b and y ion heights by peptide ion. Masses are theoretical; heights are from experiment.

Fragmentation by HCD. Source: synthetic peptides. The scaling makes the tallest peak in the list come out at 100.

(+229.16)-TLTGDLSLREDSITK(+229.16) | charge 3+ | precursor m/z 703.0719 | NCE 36
(331.218, 17) <b1>,
(376.276, 13) <y1>,
(444.302, 9) <b2>,
(477.323, 26) <y2>,
(545.350, 4) <b3>,
(590.407, 9) <y3>,
(593.853, 9) <b9++>,
(677.440, 43) <y4>,
(695.909, 100) <y10++>,
(715.888, 52) <b11++>,
(717.398, 65) <b5>,
(759.404, 4) <b12++>,
(781.933, 9) <y12++>,
(792.466, 9) <y5>,
(830.482, 9) <b6>,
(832.457, 13) <y13++>,
(888.999, 13) <y14++>,
(917.514, 13) <b7>,
(921.509, 13) <y6>

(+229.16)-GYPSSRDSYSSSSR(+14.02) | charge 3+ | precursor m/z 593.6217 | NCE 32
(189.135, 77) <y1>,
(276.167, 8) <y2>,
(287.192, 10) <b1>,
(363.199, 17) <y3>,
(439.240, 40) <b6++>,
(450.255, 83) <b2>,
(496.754, 100) <b7++>,
(529.747, 8) <y9++>,
(537.263, 88) <y5>,
(540.270, 12) <b8++>,
(573.263, 15) <y10++>,
(621.801, 16) <b9++>,
(634.340, 31) <b4>,
(665.305, 68) <y12++>,
(700.326, 54) <y6>,
(708.833, 21) <b11++>,
(721.372, 18) <b5>,
(746.837, 18) <y13++>,
(752.349, 45) <b12++>,
(787.358, 78) <y7>,
(795.865, 72) <b13++>,
(902.385, 58) <y8>

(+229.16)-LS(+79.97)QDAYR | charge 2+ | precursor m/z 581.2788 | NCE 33
(175.119, 51) <y1>,
(338.182, 10) <y2>,
(343.254, 19) <b1>,
(409.219, 100) <y3>,
(510.253, 5) <b2>,
(524.246, 8) <y4>,
(652.305, 20) <y5>,
(753.338, 17) <b4>,
(819.303, 2) <y6>,
(824.375, 8) <b5>,
(987.439, 4) <b6>

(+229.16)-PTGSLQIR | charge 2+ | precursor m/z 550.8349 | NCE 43
(175.119, 100) <y1>,
(288.203, 12) <y2>,
(416.262, 7) <y3>,
(485.292, 16) <b3>,
(529.346, 6) <y4>,
(572.324, 68) <b4>,
(673.399, 14) <y6>,
(685.408, 41) <b5>,
(774.447, 12) <y7>,
(813.467, 31) <b6>

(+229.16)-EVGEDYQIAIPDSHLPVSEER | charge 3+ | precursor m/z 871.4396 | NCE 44
(175.119, 12) <y1>,
(304.162, 9) <y2>,
(359.213, 23) <b1>,
(433.204, 1) <y3>,
(458.281, 15) <b2>,
(515.303, 10) <b3>,
(520.236, 3) <y4>,
(619.305, 2) <y5>,
(644.345, 17) <b4>,
(716.357, 22) <y6>,
(759.372, 100) <b5>,
(829.441, 4) <y7>,
(922.436, 17) <b6>,
(966.500, 1) <y8>,
(1049.508, 1) <y18++>,
(1050.494, 21) <b7>,
(1053.532, 8) <y9>,
(1163.578, 3) <b8>,
(1265.612, 4) <y11>

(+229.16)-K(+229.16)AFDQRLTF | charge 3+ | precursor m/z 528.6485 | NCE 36
(166.086, 9) <y1>,
(267.134, 8) <y2>,
(294.218, 7) <b1++>,
(329.736, 8) <b2++>,
(403.270, 11) <b3++>,
(460.784, 100) <b4++>,
(524.813, 13) <b5++>,
(536.319, 2) <y4>,
(602.864, 2) <b6++>,
(664.378, 73) <y5>,
(779.405, 6) <y6>,
(926.473, 6) <y7>,
(997.510, 12) <y8>